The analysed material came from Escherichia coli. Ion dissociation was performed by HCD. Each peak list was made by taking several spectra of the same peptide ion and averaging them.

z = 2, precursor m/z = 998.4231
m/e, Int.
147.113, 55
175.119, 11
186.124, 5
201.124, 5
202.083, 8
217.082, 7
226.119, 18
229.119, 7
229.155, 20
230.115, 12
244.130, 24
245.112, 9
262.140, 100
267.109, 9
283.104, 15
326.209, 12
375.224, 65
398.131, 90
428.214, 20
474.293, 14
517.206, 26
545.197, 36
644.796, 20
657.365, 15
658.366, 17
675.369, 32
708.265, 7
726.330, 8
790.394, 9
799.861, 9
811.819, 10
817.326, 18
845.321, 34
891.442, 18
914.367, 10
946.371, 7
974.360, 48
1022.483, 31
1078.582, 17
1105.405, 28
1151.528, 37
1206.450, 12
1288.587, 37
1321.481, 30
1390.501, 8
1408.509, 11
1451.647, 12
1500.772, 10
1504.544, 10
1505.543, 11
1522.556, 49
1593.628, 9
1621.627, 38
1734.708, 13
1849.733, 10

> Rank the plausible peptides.
E[Glu->pyro-Glu]GNDFYHEMTDSNVIDK (high, 99%)

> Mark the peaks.
147.11 [y1]; 262.14 [y2]; 375.22 [y3]; 474.29 [y4]; 675.37 [y6]; 790.39 [y7]; 891.44 [y8]; 1022.48 [y9]; 1151.53 [y10]; 1288.59 [y11]; 644.80 [y11++]; 1451.65 [y12]; 726.33 [y12++]; 799.86 [y13++]; 283.10 [b3]; 398.13 [b4]; 545.20 [b5]; 708.27 [b6]; 845.32 [b7]; 974.36 [b8]; 1105.41 [b9]; 1206.45 [b10]; 1321.48 [b11]; 1408.51 [b12]; 1522.56 [b13]; 1621.63 [b14]; 1734.71 [b15]; 1849.73 [b16]; 244.13 [y2-H2O]; 245.11 [y2-NH3]; 1390.50 [b12-H2O]; 1504.54 [b13-H2O]; 517.21 [a5]; 817.33 [a7]; 946.37 [a8]; 1593.63 [a14]; 201.12 [int(ID-CO)]; 202.08 [int(SN)]; 217.08 [int(TD)]; 229.12 [int(ID)]; 267.11 [int(HE)]; 1505.54 [b13-H2O iso1]

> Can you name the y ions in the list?
y1, y2, y3, y4, y6, y7, y8, y9, y10, y11, y12 and y13.

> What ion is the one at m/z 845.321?
What appears at m/z 845.321 is b7, namely the first 7 residues (EGNDFYH), charge 1+.

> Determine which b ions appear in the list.
b3, b4, b5, b6, b7, b8, b9, b10, b11, b12, b13, b14, b15 and b16.